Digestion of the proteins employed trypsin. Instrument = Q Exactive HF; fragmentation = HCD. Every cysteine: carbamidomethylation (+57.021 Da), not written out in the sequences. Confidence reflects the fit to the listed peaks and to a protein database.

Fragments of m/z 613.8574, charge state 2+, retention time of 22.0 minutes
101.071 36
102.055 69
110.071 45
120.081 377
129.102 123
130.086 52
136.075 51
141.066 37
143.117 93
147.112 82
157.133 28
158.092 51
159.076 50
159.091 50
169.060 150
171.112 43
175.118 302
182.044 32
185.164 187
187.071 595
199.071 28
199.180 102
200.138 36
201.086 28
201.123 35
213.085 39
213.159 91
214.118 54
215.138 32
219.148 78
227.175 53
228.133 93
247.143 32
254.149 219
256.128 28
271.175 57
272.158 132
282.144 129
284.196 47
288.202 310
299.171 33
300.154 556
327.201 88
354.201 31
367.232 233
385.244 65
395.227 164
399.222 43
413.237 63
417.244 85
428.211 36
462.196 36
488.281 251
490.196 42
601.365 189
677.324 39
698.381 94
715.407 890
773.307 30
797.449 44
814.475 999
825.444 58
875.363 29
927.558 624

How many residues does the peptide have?
The peptide has 11 residues.

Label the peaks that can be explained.
175.118: y1 +R
288.202: y2 +L
417.244: y3 +E
488.281: y4 +A
601.365: y5 +L
715.407: y6 +N
814.475: y7 +V
927.558: y8 +I
187.071: b2 +EG
300.154: b3 +I
413.237: b4 +I
158.092: y1-17
271.175: y2-17
698.381: y6-17
797.449: y7-17
169.060: b2-18
282.144: b3-18
395.227: b4-18
102.055: a1
159.076: a2
272.158: a3
385.244: a4
143.117: internal GI-28
171.112: internal GI
185.164: internal IV-28
199.180: internal II-28
200.138: internal NL-28
201.086: internal AE
213.159: internal IV
214.118: internal VN
227.175: internal II
228.133: internal NL
284.196: internal GII
299.171: internal NLA
327.201: internal IVN
428.211: internal NLAE

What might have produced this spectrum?
EGIIVNLAELR [almost certain]

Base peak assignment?
Identity of m/z 814.475: y7 - the last 7 residues (VNLAELR), charge 1+.

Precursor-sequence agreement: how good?
The error is -2.3 ppm, given a calculated m/z of 613.8588.

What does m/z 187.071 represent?
The peak at m/z 187.071 comes from b2, that is, the first 2 residues (EG), charge 1+.